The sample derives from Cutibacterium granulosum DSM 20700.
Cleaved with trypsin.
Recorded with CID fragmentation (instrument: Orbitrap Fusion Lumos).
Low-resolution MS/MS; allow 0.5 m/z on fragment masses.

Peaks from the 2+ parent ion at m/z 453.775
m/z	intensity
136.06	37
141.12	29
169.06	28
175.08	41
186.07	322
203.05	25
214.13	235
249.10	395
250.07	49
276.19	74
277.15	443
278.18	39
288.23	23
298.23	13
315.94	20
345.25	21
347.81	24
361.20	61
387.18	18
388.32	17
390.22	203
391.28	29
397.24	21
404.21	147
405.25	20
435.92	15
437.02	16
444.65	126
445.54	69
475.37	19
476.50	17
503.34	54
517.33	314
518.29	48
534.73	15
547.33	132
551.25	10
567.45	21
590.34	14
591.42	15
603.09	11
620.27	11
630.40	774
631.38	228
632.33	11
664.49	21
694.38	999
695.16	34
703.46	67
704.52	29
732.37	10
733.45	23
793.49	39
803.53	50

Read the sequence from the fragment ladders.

The precursor has m/z 453.775 and charge 2+, which gives a neutral mass of 905.535 Da.

y ions, from the C-terminus, starting at water plus a proton (19.018):
y1 175.08: +156.06 = R
y2 276.19: +101.11 = T
y3 404.21: +128.02 = K/Q
y4 517.33: +113.12 = L/I
y5 630.40: +113.07 = L/I
y6 793.49: +163.09 = Y
From the end of the y ladder to the whole peptide (MH+): 113.05 = L/I

b ions read from the N-terminal end; the starting point is a proton (1.007):
b2 277.15: +276.14 = a gap (could be E + F, or E + M(+15.99), or L/I + Y, in either order)
b3 390.22: +113.07 = L/I
b4 503.34: +113.12 = L/I
Remaining mass between the last b ion and MH+ - H2O: 385.19 = an unresolved gap

Assigned peptide LYLLQTR, theoretical mass 905.533 Da. The masses do not tell L from I or K from Q, so that choice is not read from the ladders.

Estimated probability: 99%
Fragment ions: 630.40 [y5], 277.15 [b2], 249.10 [a2], 517.33 [y4], 390.22 [b3], 404.21 [y3], 444.65 [p-H2O++], 276.19 [y2], 503.34 [b4], 518.29 [y4 isotope], 175.08 [y1], 793.49 [y6], 136.06 [immonium Y], 391.28 [b3 isotope], 397.24 [y6++], 405.25 [y3 isotope]